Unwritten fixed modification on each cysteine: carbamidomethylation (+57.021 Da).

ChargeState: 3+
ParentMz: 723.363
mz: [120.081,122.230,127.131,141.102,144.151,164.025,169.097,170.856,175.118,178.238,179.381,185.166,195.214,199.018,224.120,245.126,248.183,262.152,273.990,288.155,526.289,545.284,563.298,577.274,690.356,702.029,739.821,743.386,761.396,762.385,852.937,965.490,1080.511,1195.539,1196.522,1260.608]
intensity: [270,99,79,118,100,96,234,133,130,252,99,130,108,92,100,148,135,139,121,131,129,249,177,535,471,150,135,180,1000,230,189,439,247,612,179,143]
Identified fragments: 120.08 = immonium F; 175.12 = y1; 245.13 = y2-NH3; 262.15 = y2; 526.29 = int. PTLVD; 545.28 = b5-H2O; 563.30 = b5; 577.27 = y4; 690.36 = y5; 743.39 = b7-H2O; 761.40 = b7; 852.94 = y15 2+; 965.49 = y8; 1080.51 = y9; 1195.54 = y10; 1260.61 = b12
Top candidate: PQHTVPTLVDDGFAIWESR
Confidence: 99%
Alternative assignments: none close
Theoretical neutral mass: 2167.0698 Da
Explained intensity: 65%
Cleavages seen: 11 of 18
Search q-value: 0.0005
Organism: Trichoplusia ni
Measured neutral mass: 2167.067 Da
Residues whose order the peaks leave open: P1-T4, P6-T7, L8-V9, F13-A14, W16-E17

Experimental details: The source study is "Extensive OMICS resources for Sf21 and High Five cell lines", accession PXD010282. Species listed for the study: Spodoptera frugiperda and Trichoplusia ni. The peptides come from proteins digested with trypsin. These are deconvoluted peaks, so an ion of higher charge, the precursor included, can appear at its 1+ m/z.